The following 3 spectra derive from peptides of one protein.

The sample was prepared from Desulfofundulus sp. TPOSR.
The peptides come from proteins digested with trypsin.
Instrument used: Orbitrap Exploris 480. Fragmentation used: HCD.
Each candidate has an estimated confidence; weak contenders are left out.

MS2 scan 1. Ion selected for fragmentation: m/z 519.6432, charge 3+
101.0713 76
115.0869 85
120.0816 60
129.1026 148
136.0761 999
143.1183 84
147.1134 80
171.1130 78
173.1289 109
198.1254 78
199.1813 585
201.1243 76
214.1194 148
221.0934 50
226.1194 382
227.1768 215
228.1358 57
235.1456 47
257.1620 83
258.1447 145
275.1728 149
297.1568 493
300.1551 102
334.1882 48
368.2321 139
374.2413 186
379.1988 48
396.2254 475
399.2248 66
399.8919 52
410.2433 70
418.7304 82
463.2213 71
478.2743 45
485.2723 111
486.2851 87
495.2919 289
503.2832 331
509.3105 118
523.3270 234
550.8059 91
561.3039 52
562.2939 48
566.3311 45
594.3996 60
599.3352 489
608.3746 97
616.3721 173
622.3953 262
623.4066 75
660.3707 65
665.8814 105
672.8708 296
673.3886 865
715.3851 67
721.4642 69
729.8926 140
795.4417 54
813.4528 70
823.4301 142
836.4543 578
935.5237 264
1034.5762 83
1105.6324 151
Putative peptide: LLPQAVVYGIEVQK (confidence 99%)
Matched peaks:
mz,ion
136.0761,Imm-Y
673.3886,y(6)
199.1813,a(2)
836.4543,y(7)
297.1568,internal PQA
396.2254,internal PQAV
226.1194,internal PQ
503.2832,y(4)
495.2919,internal PQAVV
935.5237,y(8)
622.3953,b(6)
523.3270,b(5)
227.1768,b(2)
374.2413,y(3)
616.3721,y(5)
1105.6324,y(10)
275.1728,y(2)
129.1026,y(1)-H2O
258.1447,y(2)-NH3
485.2723,y(4)-H2O
665.8814,y(12)++
300.1551,internal GIE
143.1183,internal AV-CO
257.1620,y(2)-H2O
418.7304,y(7)++
147.1134,y(1)
171.1130,internal AV
198.1254,internal PQ-CO
101.0713,Imm-Q
463.2213,internal YGIE
410.2433,internal LPQA
721.4642,b(7)
399.2248,internal GIEV
594.3996,a(6)
228.1358,internal VQ
221.0934,internal YG

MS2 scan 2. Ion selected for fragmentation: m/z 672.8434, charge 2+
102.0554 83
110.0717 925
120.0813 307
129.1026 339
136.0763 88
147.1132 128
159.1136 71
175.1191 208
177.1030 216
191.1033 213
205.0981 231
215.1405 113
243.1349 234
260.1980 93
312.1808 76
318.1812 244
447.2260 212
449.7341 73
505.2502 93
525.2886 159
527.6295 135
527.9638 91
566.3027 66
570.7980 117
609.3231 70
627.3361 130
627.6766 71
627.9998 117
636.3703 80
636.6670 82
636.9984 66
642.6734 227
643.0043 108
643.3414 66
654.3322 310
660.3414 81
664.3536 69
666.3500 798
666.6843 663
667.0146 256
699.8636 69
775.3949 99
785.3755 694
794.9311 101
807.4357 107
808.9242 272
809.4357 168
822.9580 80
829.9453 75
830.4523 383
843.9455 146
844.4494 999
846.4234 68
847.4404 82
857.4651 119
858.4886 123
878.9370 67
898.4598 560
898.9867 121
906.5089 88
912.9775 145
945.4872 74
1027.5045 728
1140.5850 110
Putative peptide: GFIEIMENVHR (confidence 99%)
Matched peaks:
mz,ion
110.0717,Imm-H
1027.5045,y(8)
785.3755,y(6)
898.4598,y(7)
654.3322,y(5)
120.0813,Imm-F
318.1812,b(3)
205.0981,b(2)
177.1030,a(2)
447.2260,b(4)
175.1191,y(1)
525.2886,y(4)
570.7980,y(9)++
1140.5850,y(9)
505.2502,y(8)-H2O++
102.0554,Imm-E
312.1808,y(2)
449.7341,y(7)++

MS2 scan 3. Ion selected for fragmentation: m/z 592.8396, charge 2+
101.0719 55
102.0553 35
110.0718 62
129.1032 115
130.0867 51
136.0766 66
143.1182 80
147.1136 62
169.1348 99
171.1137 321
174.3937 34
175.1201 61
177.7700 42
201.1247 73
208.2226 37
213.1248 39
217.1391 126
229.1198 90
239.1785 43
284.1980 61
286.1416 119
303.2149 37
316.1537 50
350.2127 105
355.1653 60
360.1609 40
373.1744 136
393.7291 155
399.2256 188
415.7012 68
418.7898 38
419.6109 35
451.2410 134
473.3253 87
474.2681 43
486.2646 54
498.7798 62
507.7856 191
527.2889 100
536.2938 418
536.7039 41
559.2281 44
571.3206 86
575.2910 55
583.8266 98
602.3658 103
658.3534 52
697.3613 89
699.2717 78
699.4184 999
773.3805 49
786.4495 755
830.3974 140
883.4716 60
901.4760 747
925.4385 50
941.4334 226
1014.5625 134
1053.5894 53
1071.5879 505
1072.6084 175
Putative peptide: IGLDSPEAVRK (confidence 99%)
Matched peaks:
mz,ion
699.4184,y(6)
786.4495,y(7)
901.4760,y(8)
1071.5879,y(10)
536.2938,y(10)++
171.1137,b(2)
507.7856,y(9)++
399.2256,b(4)
393.7291,y(7)++
373.1744,internal GLDS
451.2410,y(8)++
1014.5625,y(9)
286.1416,internal GLD
129.1032,y(1)-H2O
350.2127,y(6)++
602.3658,y(5)
527.2889,y(10)-H2O++
229.1198,internal LD
473.3253,y(4)
143.1182,a(2)
201.1247,internal LD-CO
147.1136,y(1)
498.7798,y(9)-H2O++
284.1980,b(3)
883.4716,y(8)-H2O
130.0867,y(1)-NH3
316.1537,internal LDS
303.2149,y(2)
102.0553,Imm-E

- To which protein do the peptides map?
  Acetyltransferase (SAMN02745219_01243, A0A1M6ELP2, Desulfofundulus thermosubterraneus).

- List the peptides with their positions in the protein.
  IGLDSPEAVRK (517-527), GFIEIMENVHR (528-538), LLPQAVVYGIEVQK (539-552).

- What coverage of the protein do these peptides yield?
  5% of the protein: 36 of 671 residues.